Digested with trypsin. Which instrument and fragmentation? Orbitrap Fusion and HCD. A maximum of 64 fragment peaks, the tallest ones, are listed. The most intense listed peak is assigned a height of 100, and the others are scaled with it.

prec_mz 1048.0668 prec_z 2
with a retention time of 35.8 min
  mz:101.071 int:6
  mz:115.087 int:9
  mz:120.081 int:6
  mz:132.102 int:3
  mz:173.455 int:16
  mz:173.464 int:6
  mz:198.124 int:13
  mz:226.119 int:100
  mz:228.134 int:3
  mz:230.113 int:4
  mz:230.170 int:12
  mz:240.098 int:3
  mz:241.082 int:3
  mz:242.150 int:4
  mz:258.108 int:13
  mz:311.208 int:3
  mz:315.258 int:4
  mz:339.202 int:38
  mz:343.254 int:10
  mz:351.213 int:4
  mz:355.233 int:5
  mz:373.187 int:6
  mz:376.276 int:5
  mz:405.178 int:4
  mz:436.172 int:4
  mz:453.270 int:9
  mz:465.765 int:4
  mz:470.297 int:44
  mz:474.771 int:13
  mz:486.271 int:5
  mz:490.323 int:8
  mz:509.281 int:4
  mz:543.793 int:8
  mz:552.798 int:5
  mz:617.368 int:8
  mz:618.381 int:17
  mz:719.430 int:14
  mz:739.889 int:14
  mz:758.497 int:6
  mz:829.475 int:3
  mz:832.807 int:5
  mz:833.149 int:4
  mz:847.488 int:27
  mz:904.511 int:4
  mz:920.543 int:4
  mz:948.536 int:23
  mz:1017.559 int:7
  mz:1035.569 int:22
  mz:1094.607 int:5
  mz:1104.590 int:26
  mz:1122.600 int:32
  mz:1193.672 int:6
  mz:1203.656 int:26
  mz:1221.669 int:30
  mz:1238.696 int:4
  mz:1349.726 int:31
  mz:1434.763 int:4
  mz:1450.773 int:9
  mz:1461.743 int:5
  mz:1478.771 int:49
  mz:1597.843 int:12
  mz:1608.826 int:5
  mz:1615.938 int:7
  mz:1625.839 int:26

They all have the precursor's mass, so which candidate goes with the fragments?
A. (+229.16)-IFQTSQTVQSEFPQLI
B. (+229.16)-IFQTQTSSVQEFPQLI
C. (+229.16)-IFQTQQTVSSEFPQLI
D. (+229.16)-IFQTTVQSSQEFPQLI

Candidate B: (+229.16)-IFQTQTSSVQEFPQLI. Matched fragment ions of the b and y series: 11 for A, 15 for B, 11 for C and 11 for D.

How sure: high, 99%
Fragment ions: 132.102 -> y1, 470.297 -> y4, 617.368 -> y5, 343.254 -> b1, 490.323 -> b2, 618.381 -> b3, 719.430 -> b4, 847.488 -> b5, 948.536 -> b6, 1035.569 -> b7, 1122.600 -> b8, 1221.669 -> b9, 1349.726 -> b10, 1478.771 -> b11, 1625.839 -> b12, 355.233 -> y3-H2O, 453.270 -> y4-NH3, 829.475 -> b5-H2O, 1017.559 -> b7-H2O, 1104.590 -> b8-H2O, 1203.656 -> b9-H2O, 1461.743 -> b11-NH3, 315.258 -> a1, 920.543 -> a6, 1094.607 -> a8, 1193.672 -> a9, 1450.773 -> a11, 1597.843 -> a12, 198.124 -> PQ-CO internal, 226.119 -> PQ internal, 228.134 -> VQ internal, 230.113 -> QT internal, 240.098 -> QE-H2O internal, 242.150 -> QL internal, 258.108 -> QE internal, 339.202 -> PQL internal, 373.187 -> FPQ internal, 405.178 -> QEF internal, 486.271 -> FPQL internal, 101.071 -> immonium Q, 120.081 -> immonium F, 230.170 -> tag ion